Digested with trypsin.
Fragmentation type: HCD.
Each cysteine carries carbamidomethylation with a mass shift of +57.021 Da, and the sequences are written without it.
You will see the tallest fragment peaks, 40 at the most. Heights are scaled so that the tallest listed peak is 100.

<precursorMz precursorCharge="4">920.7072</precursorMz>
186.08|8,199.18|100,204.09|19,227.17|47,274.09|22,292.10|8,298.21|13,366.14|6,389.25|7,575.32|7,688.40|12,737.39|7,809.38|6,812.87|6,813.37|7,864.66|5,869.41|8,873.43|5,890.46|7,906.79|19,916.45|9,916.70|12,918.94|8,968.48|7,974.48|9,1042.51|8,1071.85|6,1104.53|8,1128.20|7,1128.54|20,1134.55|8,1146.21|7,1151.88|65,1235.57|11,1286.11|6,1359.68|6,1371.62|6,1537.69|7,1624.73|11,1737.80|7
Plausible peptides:
1) LIAASSRPNQASSEGQFVVLSSSQSEESDLGEGGKK (0.90)
Modifications: none
Calculated monoisotopic mass: 3678.7973 Da
Precursor error: +0.7 ppm
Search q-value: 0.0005
Observed mass: 3678.800 Da
Order taken from the database: S5-A11, S12-E14, G15-F17, S22-Q24, S25-E27, S28-D29, G31-E32, G33-K36
Marked peaks: 199.18 [a2]; 1151.88 [y34+++]; 227.17 [b2]; 1128.54 [y33+++ isotope]; 298.21 [b3]; 688.40 [y7]; 916.70 [precursor-NH3++++ isotope]; 1235.57 [y12]; 1624.73 [y16]; 916.45 [precursor-NH3++++]; 918.94 [y18++]; 1134.55 [y22++]; 1104.53 [y32+++]; 869.41 [y17++]; 1737.80 [y17]; 575.32 [y6]; 389.25 [y4]; 968.48 [y19++]; 890.46 [y9]; 1128.20 [y33+++]; 813.37 [y16++ isotope]; 1537.69 [y15]; 812.87 [y16++]; 1286.11 [y25++]; 873.43 [y9-NH3]